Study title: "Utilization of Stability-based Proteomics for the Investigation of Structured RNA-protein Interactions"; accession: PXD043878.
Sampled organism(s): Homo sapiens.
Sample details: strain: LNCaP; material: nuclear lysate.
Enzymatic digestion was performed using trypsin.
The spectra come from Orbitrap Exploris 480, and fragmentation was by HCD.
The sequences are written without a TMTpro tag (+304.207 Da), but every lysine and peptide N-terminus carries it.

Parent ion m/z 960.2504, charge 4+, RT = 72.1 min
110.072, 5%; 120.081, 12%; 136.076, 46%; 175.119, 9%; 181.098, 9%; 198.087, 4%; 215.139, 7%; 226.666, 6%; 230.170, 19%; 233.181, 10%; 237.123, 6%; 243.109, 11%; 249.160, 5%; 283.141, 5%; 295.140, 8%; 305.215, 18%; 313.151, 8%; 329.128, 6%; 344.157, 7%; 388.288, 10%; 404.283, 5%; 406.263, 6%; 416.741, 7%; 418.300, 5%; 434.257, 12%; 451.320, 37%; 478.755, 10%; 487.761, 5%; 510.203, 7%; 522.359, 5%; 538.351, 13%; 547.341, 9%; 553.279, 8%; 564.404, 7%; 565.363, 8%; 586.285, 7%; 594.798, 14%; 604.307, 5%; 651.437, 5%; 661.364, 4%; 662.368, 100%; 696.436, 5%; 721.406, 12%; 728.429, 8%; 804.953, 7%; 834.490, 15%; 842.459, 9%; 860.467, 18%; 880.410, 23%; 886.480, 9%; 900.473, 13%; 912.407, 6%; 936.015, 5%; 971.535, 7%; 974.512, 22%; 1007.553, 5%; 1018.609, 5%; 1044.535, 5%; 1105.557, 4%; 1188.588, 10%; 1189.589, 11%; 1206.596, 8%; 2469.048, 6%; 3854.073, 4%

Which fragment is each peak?
y1 = 451.320; y2 = 565.363; y3 = 728.429; y5 = 900.473; y8 2+ = 804.953; y9 2+ = 886.480; y10 2+ = 936.015; y11 2+ = 971.535; b1 = 434.257; b2 = 547.341; b3 = 662.368; b5 = 860.467; b6 = 974.512; b7 = 1105.557; b8 = 1206.596; b5-H2O = 842.459; b8-H2O = 1188.588; a1 = 406.263; internal IT = 215.139; internal NQ = 243.109; internal PTN-H2O = 295.140; internal PTN = 313.151; internal TNQ = 344.157; internal NMTY = 510.203; immonium F = 120.081; immonium Y = 136.076; whole tag = 305.215; b8-H2O isotope = 1189.589

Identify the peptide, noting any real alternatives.
ELDPTNMTYITNQAAVYFEKGDYNK
Conf.: almost certain
Alternative assignments: none in contention

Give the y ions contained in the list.
y1, y2, y3, y5, y8, y9, y10 and y11.

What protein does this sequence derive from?
Stress-induced-phosphoprotein 1 (STIP1, P31948), residues 253 to 277.

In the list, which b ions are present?
b1, b2, b3, b5, b6, b7 and b8.

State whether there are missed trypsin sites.
1 found, after K20.